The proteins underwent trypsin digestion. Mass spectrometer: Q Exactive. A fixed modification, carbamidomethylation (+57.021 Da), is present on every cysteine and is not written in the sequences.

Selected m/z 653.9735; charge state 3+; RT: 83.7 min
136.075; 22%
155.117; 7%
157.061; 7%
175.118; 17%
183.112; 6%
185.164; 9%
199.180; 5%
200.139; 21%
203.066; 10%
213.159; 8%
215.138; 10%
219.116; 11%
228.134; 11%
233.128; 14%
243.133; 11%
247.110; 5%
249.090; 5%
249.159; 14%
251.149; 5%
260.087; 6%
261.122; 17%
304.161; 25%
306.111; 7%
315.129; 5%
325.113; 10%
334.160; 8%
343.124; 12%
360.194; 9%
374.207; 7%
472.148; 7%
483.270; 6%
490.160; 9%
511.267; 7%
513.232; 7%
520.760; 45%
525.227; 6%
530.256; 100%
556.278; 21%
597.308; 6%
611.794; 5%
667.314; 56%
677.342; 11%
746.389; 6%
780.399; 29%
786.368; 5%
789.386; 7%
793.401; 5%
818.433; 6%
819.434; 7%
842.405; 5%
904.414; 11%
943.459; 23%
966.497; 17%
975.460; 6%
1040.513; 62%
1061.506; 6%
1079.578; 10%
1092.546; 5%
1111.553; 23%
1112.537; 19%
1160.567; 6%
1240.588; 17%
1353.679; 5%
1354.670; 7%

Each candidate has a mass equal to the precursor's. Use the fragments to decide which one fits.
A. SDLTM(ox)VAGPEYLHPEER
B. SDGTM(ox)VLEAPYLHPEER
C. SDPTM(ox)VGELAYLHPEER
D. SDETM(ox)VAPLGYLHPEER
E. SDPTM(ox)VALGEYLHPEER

SDGTM(ox)VLEAPYLHPEER, candidate B. Matched fragment ions of the b and y series: 8 for A, 16 for B, 8 for C, 8 for D and 8 for E.

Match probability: 0.99
Fragment annotation:
| m/z | ion |
|---|---|
| 136.08 | immonium Y |
| 175.12 | y1 |
| 185.16 | int. VL-CO |
| 203.07 | b2 |
| 213.16 | int. VL |
| 215.14 | int. LE-CO |
| 219.12 | int. M(ox)V-CO |
| 233.13 | int. PY-CO |
| 243.13 | int. LE |
| 247.11 | int. M(ox)V |
| 249.09 | int. TM(ox) |
| 251.15 | int. LH |
| 260.09 | b3 |
| 261.12 | int. PY |
| 304.16 | y2 |
| 306.11 | int. GTM(ox) |
| 334.16 | y5^2 |
| 343.12 | b4-H2O |
| 360.19 | int. M(ox)VL |
| 374.21 | int. PYL |
| 490.16 | b5-H2O |
| 511.27 | int. PYLH |
| 513.23 | y4-NH3 |
| 520.76 | y8^2 |
| 530.26 | y4 |
| 556.28 | y9^2 |
| 611.79 | y10-H2O^2 |
| 667.31 | y5 |
| 677.34 | y11^2 |
| 780.40 | y6 |
| 842.41 | y14-NH3^2 |
| 943.46 | y7 |
| 1040.51 | y8 |
| 1111.55 | y9 |
| 1240.59 | y10 |
| 1353.68 | y11 |